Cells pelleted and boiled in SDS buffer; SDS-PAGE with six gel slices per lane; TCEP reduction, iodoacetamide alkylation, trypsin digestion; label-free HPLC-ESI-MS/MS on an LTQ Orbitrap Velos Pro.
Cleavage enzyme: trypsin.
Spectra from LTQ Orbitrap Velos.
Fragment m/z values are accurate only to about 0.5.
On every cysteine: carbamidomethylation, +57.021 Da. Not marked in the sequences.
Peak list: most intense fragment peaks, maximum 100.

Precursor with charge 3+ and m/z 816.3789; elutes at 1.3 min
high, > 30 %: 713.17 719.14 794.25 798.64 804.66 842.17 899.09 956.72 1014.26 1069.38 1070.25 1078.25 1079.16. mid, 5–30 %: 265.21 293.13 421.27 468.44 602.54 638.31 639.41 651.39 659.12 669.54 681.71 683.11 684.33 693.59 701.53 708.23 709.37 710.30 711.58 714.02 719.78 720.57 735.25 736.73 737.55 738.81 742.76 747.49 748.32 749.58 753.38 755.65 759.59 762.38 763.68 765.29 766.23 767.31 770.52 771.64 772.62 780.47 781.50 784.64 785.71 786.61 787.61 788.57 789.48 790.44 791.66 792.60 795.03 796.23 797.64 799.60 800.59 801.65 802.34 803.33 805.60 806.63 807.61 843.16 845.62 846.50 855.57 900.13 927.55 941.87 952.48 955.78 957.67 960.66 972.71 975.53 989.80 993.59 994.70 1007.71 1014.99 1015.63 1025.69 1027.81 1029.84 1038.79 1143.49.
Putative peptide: YEQDDNPLGVIGSFTYTEKDR, confident
Mods: none
Chemical formula: C107H159N27O39
Theoretical neutral mass: 2446.1288 Da
Mass error: -5.7 ppm
Explained intensity: 28%
Residues the ladder does not order: Y1-E2, P7-L8, G9-V10, G12-E18, K19-R21
Peak annotations: 1078.25 (y19^2+) | 842.17 (y15^2+) | 1014.26 (y18^2+) | 719.14 (y19^3+) | 956.72 (y17^2+) | 899.09 (y16^2+) | 659.12 (y11^2+) | 1015.63 (b18^2+) | 765.29 (b6) | 651.39 (b12^2+ or b5) | 602.54 (y10^2+) | 293.13 (b2) | 975.53 (b8) | 421.27 (b3) | 759.59 (b14-H2O^2+)